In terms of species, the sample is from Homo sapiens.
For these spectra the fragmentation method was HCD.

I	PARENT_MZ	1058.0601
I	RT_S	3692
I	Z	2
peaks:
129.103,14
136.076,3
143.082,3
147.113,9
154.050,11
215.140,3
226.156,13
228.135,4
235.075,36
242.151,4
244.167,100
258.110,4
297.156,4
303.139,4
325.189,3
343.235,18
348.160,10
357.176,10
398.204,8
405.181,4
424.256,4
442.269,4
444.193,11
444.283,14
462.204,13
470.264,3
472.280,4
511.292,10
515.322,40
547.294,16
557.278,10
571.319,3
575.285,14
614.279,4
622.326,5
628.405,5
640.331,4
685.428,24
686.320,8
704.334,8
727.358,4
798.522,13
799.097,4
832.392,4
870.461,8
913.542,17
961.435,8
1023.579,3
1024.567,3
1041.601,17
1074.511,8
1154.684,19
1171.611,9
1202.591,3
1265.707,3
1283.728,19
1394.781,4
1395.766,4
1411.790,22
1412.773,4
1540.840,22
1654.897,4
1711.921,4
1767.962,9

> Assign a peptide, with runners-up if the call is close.
SM(+15.99)LGGLEQELQDLGIATVPK (99%)

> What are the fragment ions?
y1-H2O+ at 129.103, y1+ at 147.113, y2-H2O+ at 226.156, int. LGG at 228.135, b2+ at 235.075, int. LQ at 242.151, y2+ at 244.167, int. EQ at 258.110, y3+ at 343.235, b3+ at 348.160, int. LQD at 357.176, b5-CH4SO+ at 398.204, b4+ at 405.181, b5-H2O+ at 444.193, y4+ at 444.283, b5+ at 462.204, int. LQDL at 470.264, b6-CH4SO+ at 511.292, y5+ at 515.322, a6+ at 547.294, b6-H2O+ at 557.278, b6+ at 575.285, y6+ at 628.405, b7-CH4SO+ at 640.331, y7+ at 685.428, b7-H2O+ at 686.320, b7+ at 704.334, y8+ at 798.522, b8+ at 832.392, y9+ at 913.542, b9+ at 961.435, y10-H2O+ at 1023.579, y10-NH3+ at 1024.567, y10+ at 1041.601, b10+ at 1074.511, y11+ at 1154.684, b11+ at 1202.591, y12-H2O+ at 1265.707, y12+ at 1283.728, y13+ at 1411.790, y14+ at 1540.840, y17+ at 1767.962